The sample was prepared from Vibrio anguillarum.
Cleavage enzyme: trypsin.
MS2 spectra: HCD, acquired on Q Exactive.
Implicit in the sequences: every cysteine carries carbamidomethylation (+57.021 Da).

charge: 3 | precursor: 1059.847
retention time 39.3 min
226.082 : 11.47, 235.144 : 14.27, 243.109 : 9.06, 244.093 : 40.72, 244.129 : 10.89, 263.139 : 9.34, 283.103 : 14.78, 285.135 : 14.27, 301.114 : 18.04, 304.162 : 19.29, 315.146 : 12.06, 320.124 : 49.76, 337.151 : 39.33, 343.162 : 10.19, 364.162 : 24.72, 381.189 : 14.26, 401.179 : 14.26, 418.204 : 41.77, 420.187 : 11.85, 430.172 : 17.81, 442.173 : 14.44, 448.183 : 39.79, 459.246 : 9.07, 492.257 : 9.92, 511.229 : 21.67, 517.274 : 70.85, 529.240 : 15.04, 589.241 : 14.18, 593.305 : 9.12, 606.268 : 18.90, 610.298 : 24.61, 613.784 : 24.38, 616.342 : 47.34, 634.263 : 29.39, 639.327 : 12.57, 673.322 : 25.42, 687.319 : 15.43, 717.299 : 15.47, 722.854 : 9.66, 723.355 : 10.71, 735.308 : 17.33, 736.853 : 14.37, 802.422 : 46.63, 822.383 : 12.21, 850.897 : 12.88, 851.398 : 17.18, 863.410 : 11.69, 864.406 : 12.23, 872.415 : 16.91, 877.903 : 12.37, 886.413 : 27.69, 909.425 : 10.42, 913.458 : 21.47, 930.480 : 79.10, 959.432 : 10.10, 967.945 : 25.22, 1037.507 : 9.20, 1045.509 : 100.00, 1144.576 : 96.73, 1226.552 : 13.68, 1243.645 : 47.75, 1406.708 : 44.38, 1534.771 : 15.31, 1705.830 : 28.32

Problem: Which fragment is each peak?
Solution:
- y8, 1045.51
- y9, 1144.58
- y7, 930.48
- y4, 517.27
- b3, 320.12
- y10, 1243.65
- y5, 616.34
- y6, 802.42
- y11, 1406.71
- y3, 418.20
- internal-DQ, 244.09
- b4, 448.18
- b5, 634.26
- y15, 1705.83
- b16(2+), 886.41
- b17(2+), 967.95
- internal-PEH, 364.16
- internal-PEHFV, 610.30
- b10(2+), 613.78
- internal-PEHF, 511.23
- y7-NH3, 913.46
- y2, 304.16
- a5, 606.27
- internal-GDQ, 301.11
- b4-H2O, 430.17
- b6, 735.31
- b15(2+) 13C, 851.40
- b6-H2O, 717.30
- b11(2+), 687.32
- y13, 1534.77
- internal-VDQW, 529.24
- b12(2+), 736.85
- internal-YV-CO, 235.14
- internal-HF, 285.14
- y3-NH3, 401.18
- b10, 1226.55
- b15(2+), 850.90
- b16-NH3(2+), 877.90
- b7 13C, 864.41
- b14(2+), 822.38
- internal-QW, 315.15
- a4, 420.19
- b7, 863.41
- internal-VDQ, 343.16
- b17-NH3(2+), 959.43
- internal-KPEH, 492.26
- internal-YV, 263.14
- internal-NGA, 243.11

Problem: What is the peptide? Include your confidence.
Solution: FGDQWTKPEHFVGNGAYVVDQWVVNER, 99%

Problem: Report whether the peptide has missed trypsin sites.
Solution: No, none.

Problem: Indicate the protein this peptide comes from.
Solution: Oligopeptide ABC transporter substrate-binding protein OppA (EAY07_03510, A0AAW4ACH6), residues 213 to 239 (other genes whose proteins hold it: 3).

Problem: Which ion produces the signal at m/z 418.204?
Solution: The signal at m/z 418.204 is annotated y3: the last 3 residues (NER), charge 1+.